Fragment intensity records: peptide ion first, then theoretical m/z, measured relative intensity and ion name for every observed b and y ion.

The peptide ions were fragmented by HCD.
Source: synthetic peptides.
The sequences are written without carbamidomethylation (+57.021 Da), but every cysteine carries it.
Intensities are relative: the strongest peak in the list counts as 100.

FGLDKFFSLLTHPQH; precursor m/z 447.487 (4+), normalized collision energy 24
[156.08] 10 (y_1)
[191.10] 2 (y_3++)
[205.10] 11 (b_2)
[259.63] 3 (y_4++)
[310.15] 4 (y_5++)
[360.53] 2 (y_9+++)
[366.69] 7 (y_6++)
[381.19] 14 (y_3)
[409.55] 2 (y_10+++)
[423.24] 6 (y_7++)
[433.21] 2 (b_4)
[452.25] 5 (y_11+++)
[466.75] 16 (y_8++)
[469.59] 1 (b_12+++)
[490.59] 11 (y_12+++)
[518.25] 3 (y_4)
[528.28] 31 (b_9++)
[540.29] 10 (y_9++)
[547.29] 100 (y_14+++)
[561.30] 3 (b_5)
[613.82] 5 (y_10++)
[619.29] 6 (y_5)
[677.87] 2 (y_11++)
[708.37] 3 (b_6)
[732.38] 3 (y_6)
[735.38] 2 (y_12++)

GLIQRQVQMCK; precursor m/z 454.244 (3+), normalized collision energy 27
[147.11] 9 (y_1)
[171.11] 11 (b_2)
[284.20] 1 (b_3)
[307.14] 8 (y_2)
[438.18] 8 (y_3)
[475.24] 14 (y_7++)
[539.27] 58 (y_8++)
[566.24] 7 (y_4)
[595.81] 100 (y_9++)
[665.31] 2 (y_5)

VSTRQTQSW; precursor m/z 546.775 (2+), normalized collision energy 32
[187.11] 18 (b_2)
[205.10] 96 (y_1)
[292.13] 95 (y_2)
[337.19] 3 (b_6++)
[401.21] 3 (b_7++)
[420.19] 2 (y_3)
[444.26] 18 (b_4)
[444.73] 6 (b_8++)
[521.24] 1 (y_4)
[572.32] 15 (b_5)
[673.36] 35 (b_6)
[801.42] 100 (b_7)
[805.40] 8 (y_6)
[888.45] 68 (b_8)
[906.44] 33 (y_7)
[993.47] 39 (y_8)